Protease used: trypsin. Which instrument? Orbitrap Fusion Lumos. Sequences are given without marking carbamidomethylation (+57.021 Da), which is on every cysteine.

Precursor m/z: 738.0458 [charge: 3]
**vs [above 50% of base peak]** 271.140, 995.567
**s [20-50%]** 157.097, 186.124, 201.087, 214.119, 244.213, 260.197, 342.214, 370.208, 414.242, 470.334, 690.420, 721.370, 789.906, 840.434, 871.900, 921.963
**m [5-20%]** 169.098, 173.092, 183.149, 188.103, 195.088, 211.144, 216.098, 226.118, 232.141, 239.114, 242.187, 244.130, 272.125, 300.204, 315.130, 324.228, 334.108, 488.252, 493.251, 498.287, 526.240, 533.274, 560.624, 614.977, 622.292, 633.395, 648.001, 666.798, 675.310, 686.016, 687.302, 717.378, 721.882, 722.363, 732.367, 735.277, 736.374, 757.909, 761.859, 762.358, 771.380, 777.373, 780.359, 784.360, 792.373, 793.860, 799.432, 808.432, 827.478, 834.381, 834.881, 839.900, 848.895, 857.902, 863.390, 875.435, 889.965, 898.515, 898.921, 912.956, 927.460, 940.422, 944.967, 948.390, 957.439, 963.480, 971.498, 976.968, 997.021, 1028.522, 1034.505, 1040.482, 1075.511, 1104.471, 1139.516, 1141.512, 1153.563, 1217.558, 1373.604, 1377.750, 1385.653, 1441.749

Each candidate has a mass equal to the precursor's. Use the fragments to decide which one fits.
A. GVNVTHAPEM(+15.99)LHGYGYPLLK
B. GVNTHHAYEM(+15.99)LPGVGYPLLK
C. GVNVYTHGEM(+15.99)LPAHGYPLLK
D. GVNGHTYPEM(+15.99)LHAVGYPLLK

GVNVYTHGEM(+15.99)LPAHGYPLLK, labeled C. Count of matched b and y ions: 13 for A, 11 for B, 27 for C and 11 for D.

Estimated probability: 0.99
Peak annotations:
157.097 → b2
169.098 → internal PA
183.149 → internal LP-CO
186.124 → internal VN-CO
195.088 → internal HG
211.144 → internal LP
214.119 → internal VN
239.114 → internal TH
242.187 → y2-H2O
260.197 → y2
271.140 → b3
324.228 → internal PLL
334.108 → internal GEM(+15.99)
342.214 → a4
370.208 → b4
414.242 → y7++
470.334 → y4
498.287 → y9++
526.240 → internal PAHGY
533.274 → b5
633.395 → y5
648.001 → y17+++
686.016 → y18+++
690.420 → y6
732.367 → prec-NH3+++
757.909 → y14-CH4SO++
761.859 → b14++
762.358 → b14++ isotope
771.380 → b7
789.906 → y14++
808.432 → y15-CH4SO++
827.478 → y7
840.434 → y15++
863.390 → b16-NH3++
871.900 → b16++
889.965 → y16-CH4SO++
898.515 → y8
912.956 → y16-H2O++
921.963 → y16++
940.422 → b9-NH3
957.439 → b9
971.498 → y17++
976.968 → b18++
995.567 → y9
1028.522 → y18++
1040.482 → b10-CH4SO
1104.471 → b10
1153.563 → b11-CH4SO
1217.558 → b11
1377.750 → y13-CH4SO
1385.653 → b13
1441.749 → y13